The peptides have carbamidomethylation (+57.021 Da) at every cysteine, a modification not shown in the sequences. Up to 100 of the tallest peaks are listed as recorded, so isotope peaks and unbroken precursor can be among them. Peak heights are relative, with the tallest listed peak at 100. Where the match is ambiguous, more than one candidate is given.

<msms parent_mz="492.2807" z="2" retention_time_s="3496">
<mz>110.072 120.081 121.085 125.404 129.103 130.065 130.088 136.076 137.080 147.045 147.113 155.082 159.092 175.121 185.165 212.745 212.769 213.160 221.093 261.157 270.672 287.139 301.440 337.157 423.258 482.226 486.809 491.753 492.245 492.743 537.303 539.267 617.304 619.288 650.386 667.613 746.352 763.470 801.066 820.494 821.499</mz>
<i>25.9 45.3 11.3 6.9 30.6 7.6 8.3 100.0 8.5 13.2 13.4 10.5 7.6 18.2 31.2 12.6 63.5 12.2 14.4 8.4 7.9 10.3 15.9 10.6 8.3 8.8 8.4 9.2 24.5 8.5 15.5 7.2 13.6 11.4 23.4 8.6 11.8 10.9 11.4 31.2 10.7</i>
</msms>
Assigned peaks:
147.11: y(1) +K
423.26: y(3) +YL
537.30: y(4) +N
650.39: y(5) +I
763.47: y(6) +I
820.49: y(7) +G
221.09: b(2) +YG
129.10: y(1)-H2O
130.09: y(1)-NH3
136.08: immonium Y
137.08: immonium Y+i
821.50: y(7)+i
Rank 1: YGIINYLK
Confidence: 0.99
Calculated mass: 982.5488 Da | Intensity explained: 38% | Protein: Aminopeptidase (erap1a, A0A8M3AWF2) | Species: Danio rerio

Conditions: The sample is from Danio rerio. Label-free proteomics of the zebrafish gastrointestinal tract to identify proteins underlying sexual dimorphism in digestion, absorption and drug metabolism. The sample: material: gastrointestinal tract. The protease here was trypsin. The peptide ions were fragmented by HCD; the mass spectrometer was Q Exactive HF.